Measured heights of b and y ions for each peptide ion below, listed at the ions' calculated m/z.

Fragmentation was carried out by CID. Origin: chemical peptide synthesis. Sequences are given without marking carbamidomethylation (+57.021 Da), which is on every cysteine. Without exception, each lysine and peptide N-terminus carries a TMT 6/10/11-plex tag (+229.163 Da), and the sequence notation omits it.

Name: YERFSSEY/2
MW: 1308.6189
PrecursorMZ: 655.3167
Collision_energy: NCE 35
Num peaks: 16
393.23 6 b(1)
398.16 1 y(3)
413.23 3 b(4)++
456.74 6 b(5)++
485.19 3 y(4)
500.26 16 b(6)++
522.28 19 b(2)
564.78 100 b(7)++
632.26 7 y(5)
678.38 3 b(3)
788.36 18 y(6)
825.45 1 b(4)
912.48 2 b(5)
917.40 8 y(7)
999.51 2 b(6)
1128.55 3 b(7)

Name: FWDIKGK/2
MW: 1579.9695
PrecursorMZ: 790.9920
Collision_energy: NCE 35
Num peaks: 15
376.28 6 y(1)
377.24 16 b(1)
433.30 14 y(2)
452.32 46 y(4)++
509.84 4 y(5)++
563.32 9 b(2)
574.85 6 b(5)++
602.88 15 y(6)++
603.36 2 b(6)++
678.34 100 b(3)
903.64 79 y(4)
1018.67 20 y(5)
1148.69 14 b(5)
1204.75 20 y(6)
1205.71 13 b(6)

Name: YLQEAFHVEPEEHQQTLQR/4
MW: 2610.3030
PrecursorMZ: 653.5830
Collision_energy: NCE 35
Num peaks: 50
259.16 1 y(4)++
303.18 7 y(2)
304.17 1 y(7)+++
347.18 2 y(8)+++
387.22 6 y(6)++
390.20 2 y(9)+++
393.23 7 b(1)
416.26 7 y(3)
455.75 13 y(7)++
465.56 2 y(11)+++
498.58 4 y(12)+++
506.32 18 b(2)
517.31 13 y(4)
520.27 26 y(8)++
544.27 47 y(13)+++
559.80 60 b(7)++
584.79 8 y(9)++
593.29 14 y(14)+++
609.33 36 b(8)++
613.64 17 b(13)+++
616.97 33 y(15)+++
633.32 89 y(10)++
634.38 46 b(3)
645.37 100 y(5)
659.99 2 y(16)+++
673.85 37 b(9)++
697.84 12 y(11)++
699.01 23 b(15)+++
702.67 3 y(17)+++
722.38 9 b(10)++
732.69 8 b(16)+++
740.37 6 y(18)+++
747.37 19 y(12)++
763.42 21 b(4)
770.38 7 b(17)+++
773.43 28 y(6)
786.90 51 b(11)++
813.07 15 b(18)+++
815.90 22 y(13)++
834.46 16 b(5)
851.42 28 b(12)++
889.43 6 y(14)++
910.49 4 y(7)
919.95 19 b(13)++
981.52 23 b(6)
1039.53 2 y(8)
1048.01 5 b(15)++
1118.58 3 b(7)
1168.57 1 y(9)
1217.65 2 b(8)

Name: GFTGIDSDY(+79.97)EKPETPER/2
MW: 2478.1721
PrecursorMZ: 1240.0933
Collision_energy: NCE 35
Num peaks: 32
401.21 5 y(3)
434.26 4 b(2)
502.26 15 y(4)
535.31 5 b(3)
592.33 9 b(4)
705.41 10 b(5)
728.36 34 y(6)
729.35 9 y(9)++
820.44 100 b(6)
830.38 4 y(11)++
876.42 2 b(11)++
907.47 3 b(7)
924.94 3 b(12)++
972.94 2 y(14)++
989.47 1 b(13)++
1022.50 60 b(8)
1023.47 22 y(15)++
1039.99 2 b(14)++
1085.62 35 y(7)
1088.52 1 b(15)++
1097.00 4 y(16)++
1153.04 12 b(16)++
1214.66 4 y(8)
1265.53 2 b(9)
1394.57 14 b(10)
1457.69 40 y(9)
1572.71 2 y(10)
1659.75 56 y(11)
1751.83 19 b(11)
1774.77 5 y(12)
1944.88 3 y(14)
1977.92 8 b(13)

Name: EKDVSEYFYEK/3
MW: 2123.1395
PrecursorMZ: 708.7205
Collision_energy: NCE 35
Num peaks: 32
253.16 2 y(2)++
334.69 2 y(3)++
359.21 12 b(1)
376.28 76 y(1)
408.23 2 y(4)++
416.25 70 b(3)++
465.79 12 b(4)++
489.76 18 y(5)++
505.32 34 y(2)
509.30 14 b(5)++
554.28 5 y(6)++
573.82 61 b(6)++
597.80 7 y(7)++
647.33 14 y(8)++
655.36 100 b(7)++
668.38 54 y(3)
716.47 4 b(2)
728.89 47 b(8)++
810.42 32 b(9)++
815.45 31 y(4)
831.50 10 b(3)
874.94 30 b(10)++
883.47 10 y(10)++
930.57 11 b(4)
978.51 20 y(5)
1017.60 5 b(5)
1107.56 7 y(6)
1146.64 6 b(6)
1194.59 10 y(7)
1293.66 19 y(8)
1309.70 3 b(7)
1456.77 2 b(8)